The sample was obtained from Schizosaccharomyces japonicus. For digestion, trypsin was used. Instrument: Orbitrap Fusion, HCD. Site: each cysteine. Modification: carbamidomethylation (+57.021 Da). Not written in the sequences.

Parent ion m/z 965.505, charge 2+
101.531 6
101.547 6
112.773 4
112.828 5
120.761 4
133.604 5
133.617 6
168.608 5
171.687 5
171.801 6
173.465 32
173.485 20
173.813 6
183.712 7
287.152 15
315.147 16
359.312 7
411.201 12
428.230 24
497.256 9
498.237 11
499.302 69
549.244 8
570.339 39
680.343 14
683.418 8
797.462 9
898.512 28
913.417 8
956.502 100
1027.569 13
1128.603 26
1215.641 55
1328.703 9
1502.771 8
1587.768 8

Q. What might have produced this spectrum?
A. QWLSSLSTETNIAPINR (0.99)

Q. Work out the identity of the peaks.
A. a_2 at 287.15, b_2 at 315.15, b_3-NH3 at 411.20, b_3 at 428.23, b_4-H2O at 497.26, b_4-NH3 at 498.24, y_4 at 499.30, y_5 at 570.34, y_6 at 683.42, y_7 at 797.46, y_8 at 898.51, precursor-H2O²⁺ at 956.50, y_9 at 1027.57, y_10 at 1128.60, y_11 at 1215.64, y_12 at 1328.70, y_14 at 1502.77

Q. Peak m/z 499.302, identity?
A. What appears at m/z 499.302 is y_4, namely the last 4 residues (PINR), charge 1+.

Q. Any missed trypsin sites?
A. None present.

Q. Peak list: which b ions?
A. b2 and b3.

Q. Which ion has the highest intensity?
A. The ion observed at m/z 956.502 is precursor-H2O²⁺. It represents the whole peptide after loss of water.